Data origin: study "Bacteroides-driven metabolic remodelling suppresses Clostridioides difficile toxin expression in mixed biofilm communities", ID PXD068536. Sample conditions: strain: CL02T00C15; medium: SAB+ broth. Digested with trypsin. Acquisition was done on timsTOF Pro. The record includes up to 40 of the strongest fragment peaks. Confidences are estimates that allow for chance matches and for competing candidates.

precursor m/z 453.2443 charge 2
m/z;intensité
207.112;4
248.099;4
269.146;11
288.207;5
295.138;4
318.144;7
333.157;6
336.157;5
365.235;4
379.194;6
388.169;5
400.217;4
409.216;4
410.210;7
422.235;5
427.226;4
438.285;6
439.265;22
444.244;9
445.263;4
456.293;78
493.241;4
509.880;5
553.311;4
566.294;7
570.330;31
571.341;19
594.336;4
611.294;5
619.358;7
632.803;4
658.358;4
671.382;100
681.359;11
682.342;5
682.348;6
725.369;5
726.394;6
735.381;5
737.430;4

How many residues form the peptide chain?
Length: 8 residues.

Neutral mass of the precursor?
904.474 Da, i.e. (m/z − 1.00728) × 2.

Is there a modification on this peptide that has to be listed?
The answer is no.

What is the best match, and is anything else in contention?
  AYTNPALR [99%]

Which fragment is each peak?
- a2+, 207.112
- y2+, 288.207
- b3-H2O+, 318.144
- b3+, 336.157
- y7-NH3++, 409.216
- y4-H2O+, 438.285
- y4-NH3+, 439.265
- precursor-H2O++, 444.244
- y4+, 456.293
- y5-NH3+, 553.311
- y5+, 570.330
- y6+, 671.382

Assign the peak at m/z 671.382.
The ion at m/z 671.382 is y6+, corresponding to the last 6 residues (TNPALR), charge 1+.

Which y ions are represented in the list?
y2, y4, y5 and y6.